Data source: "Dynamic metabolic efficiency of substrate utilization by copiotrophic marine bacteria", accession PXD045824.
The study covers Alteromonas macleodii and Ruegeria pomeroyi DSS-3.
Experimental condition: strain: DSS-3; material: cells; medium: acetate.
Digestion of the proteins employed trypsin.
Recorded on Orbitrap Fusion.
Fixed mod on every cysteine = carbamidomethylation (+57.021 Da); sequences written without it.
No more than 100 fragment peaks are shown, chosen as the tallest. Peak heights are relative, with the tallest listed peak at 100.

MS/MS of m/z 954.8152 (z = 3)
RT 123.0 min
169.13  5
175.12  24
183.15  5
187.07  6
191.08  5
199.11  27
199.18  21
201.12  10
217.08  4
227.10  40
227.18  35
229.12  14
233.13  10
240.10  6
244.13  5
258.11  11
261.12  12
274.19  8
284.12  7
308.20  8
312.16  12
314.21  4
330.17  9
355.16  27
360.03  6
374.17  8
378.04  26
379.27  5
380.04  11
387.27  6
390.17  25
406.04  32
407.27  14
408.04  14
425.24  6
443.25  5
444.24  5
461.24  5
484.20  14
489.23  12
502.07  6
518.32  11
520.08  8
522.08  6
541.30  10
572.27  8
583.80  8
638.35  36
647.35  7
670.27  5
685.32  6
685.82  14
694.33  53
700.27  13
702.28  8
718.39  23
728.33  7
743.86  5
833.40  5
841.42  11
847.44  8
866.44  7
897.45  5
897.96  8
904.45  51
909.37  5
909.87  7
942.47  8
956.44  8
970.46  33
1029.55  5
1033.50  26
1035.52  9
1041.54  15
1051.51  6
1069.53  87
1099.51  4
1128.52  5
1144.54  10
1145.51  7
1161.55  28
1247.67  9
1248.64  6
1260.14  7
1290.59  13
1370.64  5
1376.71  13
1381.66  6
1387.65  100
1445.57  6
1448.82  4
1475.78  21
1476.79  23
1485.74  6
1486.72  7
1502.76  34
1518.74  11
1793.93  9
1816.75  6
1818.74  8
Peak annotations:
* 175.12 = y1+
* 274.19 = y2+
* 387.27 = y3+
* 647.35 = y5+
* 718.39 = y6+
* 847.44 = y7+
* 904.45 = y8+
* 1033.50 = y9+
* 1161.55 = y10+
* 1290.59 = y11+
* 1387.65 = y12+
* 694.33 = y12++
* 1486.72 = y13+
* 743.86 = y13++
* 897.45 = y16++
* 229.12 = b2+
* 833.40 = b7+
* 970.46 = b8+
* 1069.53 = b9+
* 583.80 = b10++
* 1376.71 = b12+
* 1475.78 = b13+
* 1144.54 = y10-NH3+
* 572.27 = y10-H2O++
* 685.32 = y12-H2O++
* 685.82 = y12-NH3++
* 1051.51 = b9-H2O+
* 201.12 = a2+
* 314.21 = a3+
* 942.47 = a8+
* 1041.54 = a9+
* 187.07 = internal EG
* 199.11 = internal PE-CO
* 217.08 = internal SE
* 227.10 = internal PE
* 240.10 = internal EQ-H2O
* 258.11 = internal EQ
* 308.20 = internal PPL
* 312.16 = internal LSE-H2O
* 330.17 = internal LSE
* 355.16 = internal PEQ
* 407.27 = internal VPPL
* 484.20 = internal PEQE
* 670.27 = internal PEQEGE
* 897.96 = y16++ isotope
* 1476.79 = b13+ isotope
Top hit: IDLSEQFHVPPLVPEQEGEAEMLVR
Match confidence: firm
Other possibilities: none close
Precursor error: -1.1 ppm
Intensity explained: 60%
Bond coverage: 17 of 24
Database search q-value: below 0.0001
Precursor neutral mass: 2861.424 Da
Residues the ladder does not order: I1-D2, L3-F7, P11-L12, E21-M22